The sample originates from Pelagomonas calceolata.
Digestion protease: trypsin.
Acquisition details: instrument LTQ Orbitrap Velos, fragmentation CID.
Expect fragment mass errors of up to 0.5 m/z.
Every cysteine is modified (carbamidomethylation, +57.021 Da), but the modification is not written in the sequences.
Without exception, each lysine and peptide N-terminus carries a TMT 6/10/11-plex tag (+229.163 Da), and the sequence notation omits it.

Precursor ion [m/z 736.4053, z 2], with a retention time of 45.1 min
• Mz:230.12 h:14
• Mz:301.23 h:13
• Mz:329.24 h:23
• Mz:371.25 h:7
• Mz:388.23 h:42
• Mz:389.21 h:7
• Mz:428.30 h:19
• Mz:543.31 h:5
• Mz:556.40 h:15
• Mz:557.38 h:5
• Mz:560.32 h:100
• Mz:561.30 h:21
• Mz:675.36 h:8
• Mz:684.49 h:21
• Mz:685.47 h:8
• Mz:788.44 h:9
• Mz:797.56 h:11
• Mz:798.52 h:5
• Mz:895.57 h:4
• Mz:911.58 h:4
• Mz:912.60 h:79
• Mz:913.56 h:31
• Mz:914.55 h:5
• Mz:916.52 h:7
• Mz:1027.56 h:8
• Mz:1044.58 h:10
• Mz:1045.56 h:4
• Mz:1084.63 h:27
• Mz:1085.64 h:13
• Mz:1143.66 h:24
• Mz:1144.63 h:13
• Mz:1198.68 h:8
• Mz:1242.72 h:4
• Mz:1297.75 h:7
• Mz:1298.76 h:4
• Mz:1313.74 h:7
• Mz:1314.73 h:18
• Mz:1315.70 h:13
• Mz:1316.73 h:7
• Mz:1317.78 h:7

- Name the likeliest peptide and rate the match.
  * VVQQLDGDNVR | confident

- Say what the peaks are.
  - 560.32: y5
- 912.60: b6
- 388.23: y3
- 913.56: b6 13C
- 1084.63: b8
- 1143.66: y10
- 329.24: b1
- 561.30: y5 13C
- 684.49: b4
- 428.30: b2
- 556.40: b3
- 1085.64: b8 13C
- 1144.63: y10 13C
- 301.23: a1
- 797.56: b5
- 1044.58: y9
- 788.44: y7
- 675.36: y6
- 1027.56: y9-NH3
- 1198.68: b9
- 685.47: b4 13C
- 371.25: y3-NH3
- 389.21: y3 13C
- 1297.75: b10
- 916.52: y8
- 798.52: b5 13C
- 557.38: b3 13C
- 543.31: y5-NH3
- 1045.56: y9 13C
- 895.57: b6-NH3
- 1298.76: b10 13C

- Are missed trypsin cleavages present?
  No, none.

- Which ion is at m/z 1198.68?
  At m/z 1198.68 the ion is b9, which denotes the first 9 residues (VVQQLDGDN), charge 1+.

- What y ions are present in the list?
  y3, y5, y6, y7, y8, y9 and y10.